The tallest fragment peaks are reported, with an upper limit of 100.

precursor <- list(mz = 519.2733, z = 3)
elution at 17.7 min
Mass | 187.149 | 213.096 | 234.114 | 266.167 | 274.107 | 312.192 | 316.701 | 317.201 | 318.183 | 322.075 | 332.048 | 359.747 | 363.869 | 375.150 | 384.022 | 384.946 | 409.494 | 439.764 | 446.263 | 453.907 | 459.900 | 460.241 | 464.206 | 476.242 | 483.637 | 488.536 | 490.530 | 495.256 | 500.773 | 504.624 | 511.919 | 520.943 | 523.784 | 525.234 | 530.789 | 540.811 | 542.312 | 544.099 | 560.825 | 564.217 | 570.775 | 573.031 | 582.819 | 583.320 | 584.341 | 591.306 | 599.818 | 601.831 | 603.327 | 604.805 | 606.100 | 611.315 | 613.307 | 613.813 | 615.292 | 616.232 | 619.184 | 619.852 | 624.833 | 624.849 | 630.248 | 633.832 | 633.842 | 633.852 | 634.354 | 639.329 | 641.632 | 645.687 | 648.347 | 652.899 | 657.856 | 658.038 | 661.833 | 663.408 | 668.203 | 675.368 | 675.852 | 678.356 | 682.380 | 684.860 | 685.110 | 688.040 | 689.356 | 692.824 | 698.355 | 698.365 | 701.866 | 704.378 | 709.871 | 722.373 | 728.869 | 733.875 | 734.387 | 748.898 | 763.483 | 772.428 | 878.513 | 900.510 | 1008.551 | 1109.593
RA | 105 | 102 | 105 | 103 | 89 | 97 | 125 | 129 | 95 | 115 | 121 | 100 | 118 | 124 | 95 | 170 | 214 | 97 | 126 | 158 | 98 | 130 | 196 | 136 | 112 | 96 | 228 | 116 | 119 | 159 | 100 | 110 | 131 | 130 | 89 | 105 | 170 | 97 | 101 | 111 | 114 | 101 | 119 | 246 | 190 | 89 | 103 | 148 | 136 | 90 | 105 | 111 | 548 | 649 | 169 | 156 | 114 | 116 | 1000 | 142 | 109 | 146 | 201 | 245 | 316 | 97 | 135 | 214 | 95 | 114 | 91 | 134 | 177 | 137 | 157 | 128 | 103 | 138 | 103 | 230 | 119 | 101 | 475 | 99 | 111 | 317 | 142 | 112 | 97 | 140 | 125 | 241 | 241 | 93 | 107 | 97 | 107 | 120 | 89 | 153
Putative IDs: {"HKAVLTIDETGTEAA": 0.99}
Modifications: none; Error: +5.9 ppm; Bond coverage: 7 of 14; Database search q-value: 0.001; Observed mass: 1554.798 Da
Peak labels: b12-H2O(2+) = 624.83 | b13-H2O(2+) = 689.36 | b11(2+) = 583.32 | b14(2+) = 733.88 | b12(2+) = 633.84 | b6-H2O(2+) = 316.70 | b13(2+) = 698.36 | b7 = 763.48 | b8 = 878.51 | y14(2+) = 709.87 | b8(2+) = 439.76

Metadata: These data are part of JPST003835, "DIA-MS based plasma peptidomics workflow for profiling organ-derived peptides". The biological source of the sample is Mus musculus. The sample: material: liver; extract: endogenous peptide extract. No protease step here; the peptides were measured undigested. Spectra were acquired on timsTOF HT.